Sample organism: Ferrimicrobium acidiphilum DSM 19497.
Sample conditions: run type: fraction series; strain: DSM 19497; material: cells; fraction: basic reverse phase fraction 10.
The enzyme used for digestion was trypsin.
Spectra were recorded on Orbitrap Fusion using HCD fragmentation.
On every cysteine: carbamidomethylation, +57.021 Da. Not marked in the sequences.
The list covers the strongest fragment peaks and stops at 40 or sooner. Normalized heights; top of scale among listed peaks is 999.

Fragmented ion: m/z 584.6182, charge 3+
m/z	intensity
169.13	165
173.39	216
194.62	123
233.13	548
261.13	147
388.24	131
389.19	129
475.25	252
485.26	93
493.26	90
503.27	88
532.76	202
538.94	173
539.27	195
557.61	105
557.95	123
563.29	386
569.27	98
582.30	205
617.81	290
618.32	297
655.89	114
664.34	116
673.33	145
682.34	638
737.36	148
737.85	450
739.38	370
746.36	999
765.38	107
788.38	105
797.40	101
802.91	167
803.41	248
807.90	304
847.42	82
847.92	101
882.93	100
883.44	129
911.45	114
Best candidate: M[+15.9949]LQEAVDALFDN[+0.9840]GRR (confident, 99%)
Chemical formula: C73H118N22O26S
Matched intensity: 66%
Bond coverage: 9 of 14
Stretches of unproven order: A8-D11, G13-R15
Peaks accounted for: 194.62 [y3^2]; 233.13 [a2]; 261.13 [b2]; 388.24 [y3]; 389.19 [b3]; 475.25 [y8^2]; 485.26 [y4-H2O]; 503.27 [y4]; 532.76 [y9^2]; 563.29 [prec-CH4SO^3]; 582.30 [y10^2]; 617.81 [y11^2]; 618.32 [y11^2 iso1]; 673.33 [y12-H2O^2]; 682.34 [y12^2]; 737.36 [y13-H2O^2]; 737.85 [y13-NH3^2]; 746.36 [y13^2]; 802.91 [y14^2]; 803.41 [y14^2 iso1]